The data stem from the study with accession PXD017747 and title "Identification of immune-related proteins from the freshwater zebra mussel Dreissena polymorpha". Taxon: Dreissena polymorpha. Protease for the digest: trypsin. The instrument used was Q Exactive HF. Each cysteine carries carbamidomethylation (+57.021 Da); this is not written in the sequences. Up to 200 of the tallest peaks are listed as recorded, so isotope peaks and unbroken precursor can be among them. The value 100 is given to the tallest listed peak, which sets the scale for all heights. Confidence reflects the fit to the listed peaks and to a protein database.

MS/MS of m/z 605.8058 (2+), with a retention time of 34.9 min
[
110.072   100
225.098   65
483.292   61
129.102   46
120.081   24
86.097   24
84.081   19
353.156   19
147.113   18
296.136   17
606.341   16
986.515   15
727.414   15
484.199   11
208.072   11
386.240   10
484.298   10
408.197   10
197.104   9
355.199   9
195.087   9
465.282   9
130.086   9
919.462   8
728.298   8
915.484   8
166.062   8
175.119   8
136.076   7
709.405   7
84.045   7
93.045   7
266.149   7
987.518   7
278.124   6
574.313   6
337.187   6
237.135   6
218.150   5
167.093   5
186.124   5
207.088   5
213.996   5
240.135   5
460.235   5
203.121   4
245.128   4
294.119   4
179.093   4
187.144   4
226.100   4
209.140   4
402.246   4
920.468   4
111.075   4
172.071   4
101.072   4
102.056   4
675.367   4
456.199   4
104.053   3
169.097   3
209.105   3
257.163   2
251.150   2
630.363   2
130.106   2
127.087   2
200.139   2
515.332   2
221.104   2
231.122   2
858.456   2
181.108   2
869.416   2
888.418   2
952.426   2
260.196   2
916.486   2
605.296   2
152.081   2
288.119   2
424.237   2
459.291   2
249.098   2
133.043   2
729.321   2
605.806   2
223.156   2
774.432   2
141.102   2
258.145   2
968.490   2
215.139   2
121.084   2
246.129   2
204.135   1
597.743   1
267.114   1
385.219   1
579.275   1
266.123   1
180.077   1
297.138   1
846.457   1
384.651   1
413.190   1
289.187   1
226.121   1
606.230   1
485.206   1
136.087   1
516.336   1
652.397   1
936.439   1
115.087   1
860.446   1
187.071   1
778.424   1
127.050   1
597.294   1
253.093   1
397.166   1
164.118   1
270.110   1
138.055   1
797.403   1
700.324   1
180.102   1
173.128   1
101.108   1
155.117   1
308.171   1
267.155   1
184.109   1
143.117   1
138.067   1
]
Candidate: SHAGMPFPPAAK (99%)
Formula: C55H83N15O14S
Theoretical neutral mass: 1209.5965 Da
Error: +0.5 ppm
Bond coverage: 10 of 11
Observed mass: 1209.597 Da
Order not shown by the fragments: S1-H2
Peak annotations:
147.113 y_1
218.150 y_2
289.187 y_3
386.240 y_4
483.292 y_5
630.363 y_6
727.414 y_7
858.456 y_8
915.484 y_9
986.515 y_10
225.098 b_2
296.136 b_3
353.156 b_4
484.199 b_5
413.190 b_8^2
129.102 y_1-H2O
130.086 y_1-NH3
200.139 y_2-H2O
207.088 b_2-H2O
278.124 b_3-H2O
197.104 a_2
456.199 a_5
597.294 precursor-NH3^2
605.806 precursor^2
141.102 PA-CO internal
169.097 PA internal
181.108 HA-CO internal
209.105 HA internal
240.135 PAA internal
245.128 PF internal
266.123 HAG internal
266.149 PPA internal
337.187 PPAA internal
397.166 HAGM internal
84.081 immonium K-NH3
101.108 immonium K
104.053 immonium M
110.072 immonium H
120.081 immonium F
111.075 immonium H isotope
121.084 immonium F isotope
130.106 y_1-H2O isotope
226.100 b_2 isotope
246.129 PF internal isotope
267.155 PPA internal isotope
297.138 b_3 isotope
484.298 y_5 isotope
485.206 b_5 isotope
916.486 y_9 isotope
987.518 y_10 isotope